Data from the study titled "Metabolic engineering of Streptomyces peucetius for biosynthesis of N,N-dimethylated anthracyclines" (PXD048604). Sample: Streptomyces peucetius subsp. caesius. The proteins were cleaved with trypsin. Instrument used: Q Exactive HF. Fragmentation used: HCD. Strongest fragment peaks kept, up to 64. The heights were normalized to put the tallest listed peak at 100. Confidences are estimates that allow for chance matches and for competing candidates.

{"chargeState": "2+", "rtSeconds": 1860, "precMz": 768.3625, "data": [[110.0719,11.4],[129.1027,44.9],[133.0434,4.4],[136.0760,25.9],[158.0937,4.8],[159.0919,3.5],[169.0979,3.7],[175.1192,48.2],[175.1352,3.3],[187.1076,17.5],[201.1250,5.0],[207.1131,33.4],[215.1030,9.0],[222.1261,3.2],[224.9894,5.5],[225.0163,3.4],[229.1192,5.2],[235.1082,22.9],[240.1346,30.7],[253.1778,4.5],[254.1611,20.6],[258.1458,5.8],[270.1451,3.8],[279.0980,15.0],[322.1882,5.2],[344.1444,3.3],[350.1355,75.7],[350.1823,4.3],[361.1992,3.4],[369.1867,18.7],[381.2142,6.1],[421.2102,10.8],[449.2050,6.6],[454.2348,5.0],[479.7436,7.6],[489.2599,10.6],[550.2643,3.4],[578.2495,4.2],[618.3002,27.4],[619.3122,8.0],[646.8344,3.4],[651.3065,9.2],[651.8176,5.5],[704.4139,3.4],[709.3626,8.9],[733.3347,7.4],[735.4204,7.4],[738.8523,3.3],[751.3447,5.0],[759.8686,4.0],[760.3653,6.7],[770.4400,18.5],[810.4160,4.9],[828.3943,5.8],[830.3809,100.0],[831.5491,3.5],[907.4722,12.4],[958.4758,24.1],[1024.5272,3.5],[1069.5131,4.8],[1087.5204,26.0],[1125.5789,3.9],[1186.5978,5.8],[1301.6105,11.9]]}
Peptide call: AYDVEKPDEQWR
P(correct): 99%
Modified residues: none | Calculated monoisotopic mass: 1534.7052 Da | Mass error: +3.4 ppm | Intensity explained: 69% | Cleavages seen: 10 of 11 | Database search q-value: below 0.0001 | Species: Streptomyces peucetius | Precursor neutral mass: 1534.710 Da
Annotated peaks: {"y6": 830.38, "b3": 350.14, "y1": 175.12, "a2": 207.11, "internal EK-H2O": 240.13, "y4": 618.30, "y8": 1087.52, "imm. Y": 136.08, "y7": 958.48, "b2": 235.11, "internal DV-CO": 187.11, "internal YD": 279.10, "y10": 1301.61, "a4": 421.21, "y3": 489.26, "y10²⁺": 651.31, "internal DV": 215.10, "y7²⁺": 479.74, "y5": 733.33, "b4": 449.21, "internal EK": 258.15, "y9": 1186.60, "internal VE": 229.12, "internal VE-CO": 201.13, "y8-H2O": 1069.51, "y1-NH3": 158.09, "b5": 578.25, "imm. W": 159.09, "y2": 361.20, "internal DVE": 344.14}